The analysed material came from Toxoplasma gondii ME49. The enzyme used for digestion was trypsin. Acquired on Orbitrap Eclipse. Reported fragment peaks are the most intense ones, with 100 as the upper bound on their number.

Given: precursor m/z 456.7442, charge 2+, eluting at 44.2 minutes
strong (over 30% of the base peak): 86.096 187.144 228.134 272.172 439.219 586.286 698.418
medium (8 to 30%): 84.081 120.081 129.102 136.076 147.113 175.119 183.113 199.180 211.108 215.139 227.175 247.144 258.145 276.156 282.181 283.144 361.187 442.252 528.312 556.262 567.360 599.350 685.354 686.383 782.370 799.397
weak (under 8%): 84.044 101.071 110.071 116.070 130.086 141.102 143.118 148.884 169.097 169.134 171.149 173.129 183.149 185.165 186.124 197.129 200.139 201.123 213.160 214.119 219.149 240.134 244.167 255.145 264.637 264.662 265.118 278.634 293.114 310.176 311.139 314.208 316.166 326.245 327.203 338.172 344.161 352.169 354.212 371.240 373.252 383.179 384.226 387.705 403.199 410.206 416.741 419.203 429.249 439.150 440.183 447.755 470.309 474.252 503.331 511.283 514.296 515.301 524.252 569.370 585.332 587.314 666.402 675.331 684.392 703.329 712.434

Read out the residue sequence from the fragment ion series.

For the precursor at m/z 456.7442 in charge state 2+, the neutral mass is 911.474 Da.

y ions, from the C-terminus, starting at water plus a proton (19.018):
y1 147.113: +128.095 = K
y2 276.156: +129.043 = E
y3 439.219: +163.063 = Y
y4 586.286: +147.067 = F
y5 685.354: +99.068 = V
y6 799.397: +114.043 = N
Beyond the last y ion, up to the whole peptide (MH+): 113.08 = L/I

In the b series, reading runs from the N-terminus and begins at a proton (1.007):
b2 228.134: +227.127 = a gap that may be A + R, or L/I + N, or Q + V (this step gives no order)
b3 327.203: +99.069 = V

Spectrum assigned to LNVFYEK (calc. 911.475 Da). Caveat: nothing in these steps tells L from I.

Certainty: high, 99%
What each peak is: {"y1": 147.113, "y2": 276.156, "y3": 439.219, "y4": 586.286, "y5": 685.354, "y6": 799.397, "b2": 228.134, "b3": 327.203, "y1-H2O": 129.102, "y1-NH3": 130.086, "y2-H2O": 258.145, "y6-NH3": 782.370, "b2-NH3": 211.108, "b3-NH3": 310.176, "a2": 200.139, "internal-NV-CO": 186.124, "internal-NV": 214.119, "internal-VF-CO": 219.149, "internal-VF": 247.144, "internal-YE-CO": 265.118, "internal-FY-CO": 283.144, "internal-YE": 293.114, "internal-FY": 311.139, "internal-NVF": 361.187, "internal-VFY": 410.206, "internal-FYE": 440.183, "internal-NVFY": 524.252, "imm(E-H2O)": 84.044, "imm(K-NH3)": 84.081, "imm(L/I)": 86.096, "imm(F)": 120.081, "imm(Y)": 136.076}
Probably mixed in: FRDHFVPVPVR/3 at m/z 456.92, with y1 175.119, y3 371.240, b3 419.203, y4 470.309, b4 556.262, y5 567.360, b5 703.329